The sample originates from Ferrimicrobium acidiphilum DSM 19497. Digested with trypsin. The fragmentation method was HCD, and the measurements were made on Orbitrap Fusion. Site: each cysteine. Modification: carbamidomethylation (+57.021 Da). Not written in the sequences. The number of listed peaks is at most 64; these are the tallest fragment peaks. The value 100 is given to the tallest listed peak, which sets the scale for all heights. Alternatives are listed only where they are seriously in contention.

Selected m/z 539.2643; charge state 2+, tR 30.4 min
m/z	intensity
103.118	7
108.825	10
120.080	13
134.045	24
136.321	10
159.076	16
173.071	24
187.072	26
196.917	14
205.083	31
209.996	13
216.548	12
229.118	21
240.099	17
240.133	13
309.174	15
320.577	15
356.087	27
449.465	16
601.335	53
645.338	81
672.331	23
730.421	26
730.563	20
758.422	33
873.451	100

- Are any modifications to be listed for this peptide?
  No reportable modification.

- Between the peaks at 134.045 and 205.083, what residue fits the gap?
  The gap amounts to 71.038; the matching residue is alanine (A) at residue mass 71.037.

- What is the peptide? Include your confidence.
  YRDPILDAD
Confidence: very high

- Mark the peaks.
  134.05 → y1
187.07 → y2-H2O
205.08 → y2
229.12 → int. LD
645.34 → b5
758.42 → b6
873.45 → b7

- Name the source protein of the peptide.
  Glutamine--fructose-6-phosphate aminotransferase [isomerizing] (glmS, A0A0D8FXR3), residues 336 to 344.

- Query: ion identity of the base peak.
  The ion b7 gives the peak at m/z 873.451; it corresponds to the first 7 residues (YRDPILD), charge 1+.